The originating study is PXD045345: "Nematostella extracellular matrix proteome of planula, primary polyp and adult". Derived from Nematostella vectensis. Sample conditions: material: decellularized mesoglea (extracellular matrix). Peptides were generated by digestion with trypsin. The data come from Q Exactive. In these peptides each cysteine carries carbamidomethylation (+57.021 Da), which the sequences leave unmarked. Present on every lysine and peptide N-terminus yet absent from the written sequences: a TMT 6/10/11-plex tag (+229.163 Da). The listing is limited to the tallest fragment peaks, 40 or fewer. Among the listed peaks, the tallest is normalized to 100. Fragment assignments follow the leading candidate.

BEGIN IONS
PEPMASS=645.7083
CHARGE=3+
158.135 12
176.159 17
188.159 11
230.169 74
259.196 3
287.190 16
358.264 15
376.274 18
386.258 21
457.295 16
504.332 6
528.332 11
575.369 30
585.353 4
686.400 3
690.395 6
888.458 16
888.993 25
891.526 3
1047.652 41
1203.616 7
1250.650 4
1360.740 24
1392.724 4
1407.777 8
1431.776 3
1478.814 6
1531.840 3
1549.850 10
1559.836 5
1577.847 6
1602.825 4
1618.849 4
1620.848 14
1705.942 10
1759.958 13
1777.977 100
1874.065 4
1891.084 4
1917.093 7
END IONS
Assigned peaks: {"376.274": "y(1) +K", "504.332": "y(2) +Q", "575.369": "y(3) +A", "690.395": "y(4) +D", "1047.652": "y(5) +K", "1407.777": "y(9)", "1478.814": "y(10) +A", "1549.850": "y(11) +A", "287.190": "b(1) +G", "386.258": "b(2) +V", "457.295": "b(3) +A", "528.332": "b(4) +A", "585.353": "b(5) +G", "686.400": "b(6) +T", "888.458": "b(8) +SD", "1360.740": "b(10) +KD", "1431.776": "b(11) +A", "1559.836": "b(12) +Q", "1531.840": "y(11)-H2O", "259.196": "a(1)", "358.264": "a(2)", "230.169": "tag ion"}
Suggested sequence: GVAAGTSDKDAQK
Est. probability: 99%
Formula: C74[13C]12H146N19[15N]3O27 | Calculated monoisotopic mass: 1934.1041 Da | Protein's organism: Nematostella vectensis | Precursor neutral mass: 1934.103 Da